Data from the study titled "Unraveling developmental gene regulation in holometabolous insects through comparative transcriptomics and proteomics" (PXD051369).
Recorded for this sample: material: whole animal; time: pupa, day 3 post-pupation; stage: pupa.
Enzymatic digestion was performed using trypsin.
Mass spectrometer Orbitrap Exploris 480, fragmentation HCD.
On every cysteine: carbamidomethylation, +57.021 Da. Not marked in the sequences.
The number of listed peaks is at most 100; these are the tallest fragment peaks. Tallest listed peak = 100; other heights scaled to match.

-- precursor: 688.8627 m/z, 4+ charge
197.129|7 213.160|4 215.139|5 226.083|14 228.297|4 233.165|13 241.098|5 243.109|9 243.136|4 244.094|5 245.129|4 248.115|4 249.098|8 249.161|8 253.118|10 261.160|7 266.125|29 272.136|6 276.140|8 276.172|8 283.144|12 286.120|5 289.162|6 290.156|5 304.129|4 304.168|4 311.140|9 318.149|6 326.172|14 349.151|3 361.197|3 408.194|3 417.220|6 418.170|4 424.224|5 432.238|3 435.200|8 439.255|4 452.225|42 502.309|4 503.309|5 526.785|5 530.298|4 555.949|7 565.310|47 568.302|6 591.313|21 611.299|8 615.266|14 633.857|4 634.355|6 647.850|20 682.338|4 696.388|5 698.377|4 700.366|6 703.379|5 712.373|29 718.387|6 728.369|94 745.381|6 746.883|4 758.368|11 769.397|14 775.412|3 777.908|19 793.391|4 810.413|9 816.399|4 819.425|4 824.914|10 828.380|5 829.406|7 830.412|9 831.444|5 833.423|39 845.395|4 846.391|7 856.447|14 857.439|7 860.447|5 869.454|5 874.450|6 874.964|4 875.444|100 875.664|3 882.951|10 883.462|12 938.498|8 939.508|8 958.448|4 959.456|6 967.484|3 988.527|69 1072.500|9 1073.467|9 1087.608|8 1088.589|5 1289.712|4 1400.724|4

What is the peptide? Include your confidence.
{"HQWYLKPVELENQVLFYIYNR": 0.99}

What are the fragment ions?
197.129 is int(PV), 213.160 is int(VL), 215.139 is int(EL-CO), 226.083 is int(EN-H2O), 233.165 is int(LF-CO), 243.109 is int(NQ), 243.136 is int(EL), 244.094 is int(EN), 248.115 is b2-H2O+, 249.098 is b2-NH3+, 261.160 is int(LF), 266.125 is b2+, 272.136 is y2-NH3+, 283.144 is int(FY-CO), 289.162 is y2+, 311.140 is int(FY), 326.172 is int(PVE), 424.224 is int(LFY), 432.238 is b10+++, 435.200 is y3-NH3+, 439.255 is int(PVEL), 452.225 is y3+, 526.785 is b8++, 555.949 is b13+++, 565.310 is y4+, 568.302 is int(PVELE), 591.313 is b9++, 615.266 is b4+, 647.850 is b10++, 682.338 is int(PVELEN), 703.379 is b11-H2O++, 712.373 is b11++, 728.369 is y5+, 769.397 is b12++, 777.908 is y12-NH3++, 824.914 is b13-NH3++, 833.423 is b13++, 856.447 is b6+, 874.450 is b14-NH3++, 875.444 is y6+, 882.951 is b14++, 939.508 is b15++, 988.527 is y7+, 1087.608 is y8+